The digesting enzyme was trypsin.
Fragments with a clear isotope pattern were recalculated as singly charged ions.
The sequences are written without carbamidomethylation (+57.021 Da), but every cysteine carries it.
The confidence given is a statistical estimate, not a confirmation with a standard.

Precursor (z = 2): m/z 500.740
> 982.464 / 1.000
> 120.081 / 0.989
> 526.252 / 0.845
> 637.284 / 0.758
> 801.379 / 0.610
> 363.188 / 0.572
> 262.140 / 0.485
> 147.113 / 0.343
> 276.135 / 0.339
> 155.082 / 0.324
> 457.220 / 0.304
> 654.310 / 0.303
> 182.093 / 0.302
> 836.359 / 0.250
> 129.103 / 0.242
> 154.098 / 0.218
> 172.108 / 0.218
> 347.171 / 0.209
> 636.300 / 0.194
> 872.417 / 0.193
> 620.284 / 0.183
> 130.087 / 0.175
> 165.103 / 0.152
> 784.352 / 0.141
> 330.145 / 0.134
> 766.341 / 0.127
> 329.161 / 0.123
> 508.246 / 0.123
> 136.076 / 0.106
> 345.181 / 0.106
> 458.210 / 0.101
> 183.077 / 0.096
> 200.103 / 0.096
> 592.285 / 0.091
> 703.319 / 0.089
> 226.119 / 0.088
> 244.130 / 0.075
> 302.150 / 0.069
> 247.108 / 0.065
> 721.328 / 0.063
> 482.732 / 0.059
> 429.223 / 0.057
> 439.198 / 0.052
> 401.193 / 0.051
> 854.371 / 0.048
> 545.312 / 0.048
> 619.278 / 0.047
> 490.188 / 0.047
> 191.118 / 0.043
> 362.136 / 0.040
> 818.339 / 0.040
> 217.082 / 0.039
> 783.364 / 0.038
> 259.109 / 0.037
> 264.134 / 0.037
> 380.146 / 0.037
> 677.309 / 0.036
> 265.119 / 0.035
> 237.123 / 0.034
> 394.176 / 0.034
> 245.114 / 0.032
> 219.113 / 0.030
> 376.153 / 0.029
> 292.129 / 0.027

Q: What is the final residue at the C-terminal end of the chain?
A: Lysine, written K.

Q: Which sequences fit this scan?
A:
#1 QAFQYTDK, probability 0.99

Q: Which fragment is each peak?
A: immonium F at 120.081 | y_4 at 526.252 | y_5-NH3 at 637.284 | y_6 at 801.379 | y_3 at 363.188 | y_2 at 262.140 | y_1 at 147.113 | FQ internal at 276.135 | b_4-H2O at 457.220 | y_5 at 654.310 | b_2-H2O at 182.093 | b_7-H2O at 836.359 | y_1-H2O at 129.103 | a_2 at 172.108 | b_3 at 347.171 | y_5-H2O at 636.300 | y_7 at 872.417 | b_5-H2O at 620.284 | y_1-NH3 at 130.087 | y_6-NH3 at 784.352 | b_3-NH3 at 330.145 | b_3-H2O at 329.161 | y_4-H2O at 508.246 | immonium Y at 136.076 | y_3-H2O at 345.181 | b_2-NH3 at 183.077 | b_2 at 200.103 | y_2-H2O at 244.130 | YT-H2O internal at 247.108 | b_6-H2O at 721.328 | FQY internal at 439.198 | y_6++ at 401.193 | b_7 at 854.371 | AF-CO internal at 191.118 | YTD-H2O internal at 362.136 | TD internal at 217.082 | y_6-H2O at 783.364 | QY-CO internal at 264.134 | YTD internal at 380.146 | YT internal at 265.119 | YT-CO internal at 237.123 | y_2-NH3 at 245.114 | AF internal at 219.113 | QY internal at 292.129

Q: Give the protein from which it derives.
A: thioredoxin-dependent peroxiredoxin (SFRICE_011143, A0A2H1VCM4, Spodoptera frugiperda), residues 315 to 322 (other genes whose proteins hold it: 4).